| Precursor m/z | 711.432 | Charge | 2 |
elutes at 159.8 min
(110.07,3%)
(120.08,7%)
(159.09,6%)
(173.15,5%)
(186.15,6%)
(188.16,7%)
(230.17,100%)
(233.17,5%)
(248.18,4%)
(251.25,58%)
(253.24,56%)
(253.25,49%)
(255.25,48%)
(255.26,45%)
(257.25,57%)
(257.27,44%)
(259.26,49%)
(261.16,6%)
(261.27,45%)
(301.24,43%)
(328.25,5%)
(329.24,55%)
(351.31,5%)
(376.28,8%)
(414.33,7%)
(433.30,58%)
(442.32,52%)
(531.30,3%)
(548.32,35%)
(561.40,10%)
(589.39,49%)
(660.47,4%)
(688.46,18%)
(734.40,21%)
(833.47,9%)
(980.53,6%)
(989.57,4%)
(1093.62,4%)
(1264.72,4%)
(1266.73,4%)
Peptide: (+229.16)-VLFVWN(+0.98)GK(+229.16)
Posterior probability: 99%
PTMs: a TMT 6/10/11-plex tag on the N-terminus, deamidation on N6 and a TMT 6/10/11-plex tag on K8 | Protein: Advillin (MGAL_10B091153, A0A8B6C2D1) | Species: Mytilus galloprovincialis | Neutral mass: 1420.849 Da
Identified fragments: 120.08 is immonium F; 159.09 is immonium W; 230.17 is tag ion; 301.24 is a1; 329.24 is b1; 376.28 is y1; 414.33 is a2; 433.30 is y2; 442.32 is b2; 531.30 is y3-NH3; 548.32 is y3; 561.40 is a3; 589.39 is b3; 660.47 is a4; 688.46 is b4; 734.40 is y4; 833.47 is y5; 980.53 is y6; 989.57 is b6; 1093.62 is y7

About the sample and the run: Sample species: Mytilus galloprovincialis. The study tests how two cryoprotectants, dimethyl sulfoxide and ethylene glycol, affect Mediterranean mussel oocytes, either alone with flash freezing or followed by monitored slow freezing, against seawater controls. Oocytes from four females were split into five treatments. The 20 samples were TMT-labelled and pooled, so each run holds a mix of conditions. The sample: material: oocytes; multiplexed conditions: seawater control, DMSO 1.5 M, ethylene glycol 1.5 M, each cryoprotectant with flash freezing or monitored slow freezing; fraction: 8. Digestion of the proteins employed trypsin. Acquisition was done on LTQ Orbitrap Elite.